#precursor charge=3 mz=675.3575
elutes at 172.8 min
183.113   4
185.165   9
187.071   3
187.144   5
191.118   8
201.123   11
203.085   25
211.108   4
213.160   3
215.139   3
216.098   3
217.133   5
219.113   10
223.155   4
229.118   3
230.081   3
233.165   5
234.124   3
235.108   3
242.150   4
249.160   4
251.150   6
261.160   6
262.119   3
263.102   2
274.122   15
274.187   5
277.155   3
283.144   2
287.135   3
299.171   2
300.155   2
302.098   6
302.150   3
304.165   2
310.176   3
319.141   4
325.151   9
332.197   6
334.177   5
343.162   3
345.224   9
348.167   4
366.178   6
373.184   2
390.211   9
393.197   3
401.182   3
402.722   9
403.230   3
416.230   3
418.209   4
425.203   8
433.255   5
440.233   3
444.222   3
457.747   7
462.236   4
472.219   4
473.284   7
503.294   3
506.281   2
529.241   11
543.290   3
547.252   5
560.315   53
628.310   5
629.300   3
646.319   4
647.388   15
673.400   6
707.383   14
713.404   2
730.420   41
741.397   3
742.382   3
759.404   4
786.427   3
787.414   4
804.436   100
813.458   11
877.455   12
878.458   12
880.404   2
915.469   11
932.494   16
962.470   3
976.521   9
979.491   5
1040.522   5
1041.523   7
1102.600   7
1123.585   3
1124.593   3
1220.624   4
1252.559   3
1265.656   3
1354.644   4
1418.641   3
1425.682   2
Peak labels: 390.211 y3 +SQR, 503.294 y4 +L, 560.315 y5 +G, 707.383 y6 +F, 804.436 y7 +P, 402.722 y7 2+, 932.494 y8 +Q, 1102.600 y10 +GI, 1265.656 y11 +Y, 229.118 b2 +EV, 343.162 b3 +N, 547.252 b5 +FG, 646.319 b6 +V, 759.404 b7 +L, 979.491 b9 +YG, 1220.624 b11 +IQ, 373.184 y3-NH3, 543.290 y5-NH3, 786.427 y7-H2O, 787.414 y7-NH3, 915.469 y8-NH3, 457.747 y8-H2O 2+, 211.108 b2-H2O, 325.151 b3-H2O, 472.219 b4-H2O, 529.241 b5-H2O, 628.310 b6-H2O, 741.397 b7-H2O, 742.382 b7-NH3, 962.470 b9-NH3, 201.123 a2, 185.165 internal-VL-CO, 213.160 internal-VL, 216.098 internal-SQ, 234.124 internal-NF-CO, 242.150 internal-IQ, 249.160 internal-LY-CO, 262.119 internal-NF, 277.155 internal-LY, 299.171 internal-GIQ, 302.150 internal-PFG, 304.165 internal-FGV, 319.141 internal-NFG, 334.177 internal-LYG, 418.209 internal-VNFG, 462.236 internal-YGIQ
Potential peptides:
* EVNFGVLYGIQPFGLSQR - confident
Explained intensity: 53%
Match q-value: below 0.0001
From protein: DNA polymerase I (polA, Q8KBW5)
Position in protein: 777-794
Residues whose order the peaks leave open: E1-V2, F4-G5, S16-R18

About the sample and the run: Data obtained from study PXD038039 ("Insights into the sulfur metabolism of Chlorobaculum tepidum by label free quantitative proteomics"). Sample: Chlorobaculum tepidum TLS. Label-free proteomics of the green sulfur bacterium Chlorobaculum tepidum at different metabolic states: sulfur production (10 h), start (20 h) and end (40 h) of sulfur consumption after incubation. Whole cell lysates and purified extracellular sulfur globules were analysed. Sample details: material: whole cell lysate; time: 20 hours post incubation. Digest: trypsin. Acquired with HCD fragmentation.